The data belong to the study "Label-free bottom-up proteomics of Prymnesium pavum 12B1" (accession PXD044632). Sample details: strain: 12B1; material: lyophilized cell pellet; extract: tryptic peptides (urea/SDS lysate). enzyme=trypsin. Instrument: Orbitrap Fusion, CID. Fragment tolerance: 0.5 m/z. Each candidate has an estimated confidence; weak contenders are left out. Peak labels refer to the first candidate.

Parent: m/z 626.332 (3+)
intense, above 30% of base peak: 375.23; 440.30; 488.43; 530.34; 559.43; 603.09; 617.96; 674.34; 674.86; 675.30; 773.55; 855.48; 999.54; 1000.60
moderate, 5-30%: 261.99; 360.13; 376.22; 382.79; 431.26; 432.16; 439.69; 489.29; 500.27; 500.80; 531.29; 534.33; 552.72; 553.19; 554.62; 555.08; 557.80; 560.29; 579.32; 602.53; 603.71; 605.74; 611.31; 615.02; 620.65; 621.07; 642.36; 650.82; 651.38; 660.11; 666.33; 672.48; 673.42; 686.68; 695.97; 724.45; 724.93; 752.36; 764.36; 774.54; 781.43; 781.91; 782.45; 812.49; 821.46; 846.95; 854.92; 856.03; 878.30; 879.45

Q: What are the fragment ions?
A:
y3 +ISR	375.23
y5 +AL	559.43
y6 +L	672.48
y7 +T	773.55
y9 +PE	999.54
y9++	500.27
y12++ +PHN	674.34
y14++ +DV	781.43
y15++ +F	854.92
b4	431.26
b5 +V	530.34
b7 +PH	764.36
b7++	382.79
b8++ +N	439.69
b10++ +PE	552.72
b12++ +TL	660.11
y4 or b9++	488.43
y16+++ or b11++	603.09
p-H2O+++	620.65
y3 M+1	376.22
b5 M+1	531.29
y5 M+1	560.29
y7 M+1	774.54

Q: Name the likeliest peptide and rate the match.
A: APFDVPHNPETLALISR (confident)